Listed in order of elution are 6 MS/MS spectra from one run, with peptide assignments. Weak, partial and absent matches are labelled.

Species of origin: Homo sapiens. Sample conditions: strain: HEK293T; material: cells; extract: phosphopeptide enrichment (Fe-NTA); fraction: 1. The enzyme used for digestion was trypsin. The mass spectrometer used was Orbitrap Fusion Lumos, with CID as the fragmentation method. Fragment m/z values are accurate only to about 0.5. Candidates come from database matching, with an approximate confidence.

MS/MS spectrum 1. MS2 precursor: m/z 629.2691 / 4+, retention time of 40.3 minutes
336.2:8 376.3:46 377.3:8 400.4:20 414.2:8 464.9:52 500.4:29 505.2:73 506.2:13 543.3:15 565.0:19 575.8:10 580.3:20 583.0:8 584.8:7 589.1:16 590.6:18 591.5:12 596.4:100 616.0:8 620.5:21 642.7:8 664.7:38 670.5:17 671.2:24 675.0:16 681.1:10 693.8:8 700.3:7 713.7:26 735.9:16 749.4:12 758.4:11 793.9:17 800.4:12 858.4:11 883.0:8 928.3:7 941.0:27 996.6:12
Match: [TMT6plex]-ALEQQEAES[Phospho]DSS[Phospho]DTEEK[TMT6plex] 40%; else [TMT6plex]-ALEQQEAESDS[Phospho]S[Phospho]DTEEK[TMT6plex] 30%; else [TMT6plex]-ALEQQEAES[Phospho]DSSDT[Phospho]EEK[TMT6plex] 10%; else [TMT6plex]-ALEQQEAESDS[Phospho]SDT[Phospho]EEK[TMT6plex] 10%
The fragments leave the site open.
Organism: Homo sapiens
Observed mass: 2513.047 Da
Labelled peaks (best match): 336.2: b4++; 376.3: y1; 377.3: y1 isotope; 414.2: b2; 464.9: b6++; 505.2: y2; 506.2: y2 isotope; 543.3: b3; 565.0: b8++; 671.2: b4; 693.8: y9++; 700.3: b11-H3PO4++; 749.4: b11++ or y10-H2O++; 758.4: y10++; 793.9: y11++; 858.4: y12++; 928.3: b6; 941.0: b14++; 996.6: b15-H2O++

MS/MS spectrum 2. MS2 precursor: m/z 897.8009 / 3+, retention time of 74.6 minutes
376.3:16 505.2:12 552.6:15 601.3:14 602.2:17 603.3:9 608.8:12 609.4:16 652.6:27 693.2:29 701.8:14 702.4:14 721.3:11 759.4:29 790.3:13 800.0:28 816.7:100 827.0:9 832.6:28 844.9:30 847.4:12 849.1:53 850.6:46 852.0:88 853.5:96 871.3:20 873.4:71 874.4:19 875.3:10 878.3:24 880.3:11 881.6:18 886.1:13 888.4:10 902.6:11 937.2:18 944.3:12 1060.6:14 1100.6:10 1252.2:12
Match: [TMT6plex]-K[TMT6plex]FPASNISVNDATS[Phospho]SEEK[TMT6plex] 85%; else [TMT6plex]-K[TMT6plex]FPASNISVNDATSS[Phospho]EEK[TMT6plex] 10%
The fragments leave the site open.
PTMs: a TMT 6/10/11-plex tag on the N-terminus, a TMT 6/10/11-plex tag on K1, phosphorylation on S14 and a TMT 6/10/11-plex tag on K18
Elemental formula: C105[13C]12H191N25[15N]3O41P
Error: +1.3 ppm
Organism: Homo sapiens
Observed mass: 2690.381 Da
Labelled peaks (best match): 376.3: y1; 505.2: y2; 552.6: b6++; 608.8: b7++; 652.6: b8++; 693.2: b9-H2O++; 701.8: b9++; 721.3: y4; 759.4: b10++; 790.3: y5-H3PO4; 816.7: b11++; 852.0: y13++ or b12++; 871.3: y5-NH3; 888.4: y5; 902.6: b4 or b13++; 937.2: b14-H3PO4++; 1060.6: y7

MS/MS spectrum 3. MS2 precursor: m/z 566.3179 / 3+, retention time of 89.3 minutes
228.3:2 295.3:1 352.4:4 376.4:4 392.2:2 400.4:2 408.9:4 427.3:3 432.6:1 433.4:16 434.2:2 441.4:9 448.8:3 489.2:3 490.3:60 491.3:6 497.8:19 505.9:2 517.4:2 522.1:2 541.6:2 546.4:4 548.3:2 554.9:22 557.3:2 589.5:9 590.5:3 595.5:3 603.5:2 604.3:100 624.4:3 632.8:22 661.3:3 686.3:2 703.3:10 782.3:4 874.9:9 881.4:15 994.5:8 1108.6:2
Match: [TMT6plex]-ASS[Phospho]LNVLNVGGK[TMT6plex] 55%; else [TMT6plex]-AS[Phospho]SLNVLNVGGK[TMT6plex] 45%
The fragments leave the site open.
Observed mass: 1695.932 Da
Labelled peaks (best match): 352.4: y5++; 376.4: y1; 408.9: y6++; 433.4: y2; 434.2: y2 isotope; 441.4: b6++; 448.8: b7-H3PO4++; 490.3: y3; 491.3: y3 isotope; 497.8: b7++; 554.9: b8++; 589.5: y4; 590.5: y4 isotope; 604.3: b9++; 632.8: b10++; 661.3: b11++; 686.3: y5-NH3; 703.3: y5; 782.3: b5; 881.4: b6; 994.5: b7; 1108.6: b8

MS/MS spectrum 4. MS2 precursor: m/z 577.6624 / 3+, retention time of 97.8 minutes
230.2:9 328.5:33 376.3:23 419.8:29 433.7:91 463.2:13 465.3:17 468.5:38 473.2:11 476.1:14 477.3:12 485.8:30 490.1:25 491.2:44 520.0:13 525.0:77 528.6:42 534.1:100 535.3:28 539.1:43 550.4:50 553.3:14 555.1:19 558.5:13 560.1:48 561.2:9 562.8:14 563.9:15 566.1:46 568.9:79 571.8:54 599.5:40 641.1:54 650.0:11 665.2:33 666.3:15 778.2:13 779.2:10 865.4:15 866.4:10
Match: [TMT6plex]-RSS[Phospho]LLSLMTGK[TMT6plex] 55%; else [TMT6plex]-RS[Phospho]SLLSLMTGK[TMT6plex] 20%; else [TMT6plex]-RSSLLS[Phospho]LMTGK[TMT6plex] 10%
The fragments leave the site open.
Organism: Homo sapiens
Observed mass: 1729.965 Da
Labelled peaks (best match): 376.3: y1; 433.7: b5++ or y6++; 473.2: b2; 490.1: y7++; 534.1: y3; 550.4: b8-H3PO4++; 571.8: p-H2O+++; 599.5: b8++; 650.0: b9++; 665.2: y4; 666.3: y4 isotope; 778.2: y5; 865.4: y6

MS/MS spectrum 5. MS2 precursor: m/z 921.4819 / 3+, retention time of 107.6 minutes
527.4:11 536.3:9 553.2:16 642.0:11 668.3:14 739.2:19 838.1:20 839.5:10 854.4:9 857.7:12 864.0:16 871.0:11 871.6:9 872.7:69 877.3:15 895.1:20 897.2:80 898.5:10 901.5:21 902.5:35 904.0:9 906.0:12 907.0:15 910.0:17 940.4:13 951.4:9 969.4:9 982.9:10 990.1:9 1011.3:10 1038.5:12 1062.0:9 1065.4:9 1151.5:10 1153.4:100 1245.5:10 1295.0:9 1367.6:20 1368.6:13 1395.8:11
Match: [TMT6plex]-SIS[Phospho]VEGSSLLIGASNSLVADHLQR 35%; else [TMT6plex]-SISVEGS[Phospho]SLLIGASNSLVADHLQR 25%; else [TMT6plex]-S[Phospho]ISVEGSSLLIGASNSLVADHLQR 25%; else [TMT6plex]-SISVEGSS[Phospho]LLIGASNSLVADHLQR 5%
The fragments leave the site open.
Organism: Homo sapiens
Observed mass: 2761.424 Da
Labelled peaks (best match): 536.3: y4-NH3 or b9-H3PO4++; 553.2: y4; 668.3: y5; 739.2: y6; 897.2: y17++ or b16-H2O++; 951.4: y8 or b7-H2O; 969.4: b7 or y19++; 1038.5: y9; 1151.5: b9-H2O; 1245.5: b23-H3PO4++; 1295.0: b23++; 1367.6: y13; 1368.6: y13 isotope

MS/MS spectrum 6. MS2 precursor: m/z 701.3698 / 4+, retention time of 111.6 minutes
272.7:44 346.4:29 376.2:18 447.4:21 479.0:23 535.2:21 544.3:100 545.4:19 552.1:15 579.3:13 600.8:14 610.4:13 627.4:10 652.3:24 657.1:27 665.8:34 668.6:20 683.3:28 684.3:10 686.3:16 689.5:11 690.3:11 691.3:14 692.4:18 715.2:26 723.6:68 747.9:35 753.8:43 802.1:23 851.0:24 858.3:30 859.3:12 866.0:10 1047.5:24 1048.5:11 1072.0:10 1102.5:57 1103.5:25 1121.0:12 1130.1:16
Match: [Acetyl]-AQVLHVPAPFPGTPGPAS[Phospho]PPAFPAK[TMT6plex] 50%; else [Acetyl]-AQVLHVPAPFPGT[Phospho]PGPASPPAFPAK[TMT6plex] 40%
The fragments leave the site open.
Organism: Homo sapiens
Observed mass: 2801.450 Da
Labelled peaks (best match): 272.7: y3++; 376.2: y1; 447.4: y2; 479.0: y7++; 544.3: y3; 545.4: y3 isotope; 552.1: b10++; 690.3: b6; 691.3: y4; 723.6: y12++; 747.9: b15-H2O++ or b15-NH3++; 802.1: y15-H3PO4++ or y14++; 851.0: y15++; 858.3: b8; 1047.5: b21-H2O++; 1102.5: b10; 1103.5: b10 isotope; 1121.0: b22-H2O++; 1130.1: b22++ or b23-H3PO4++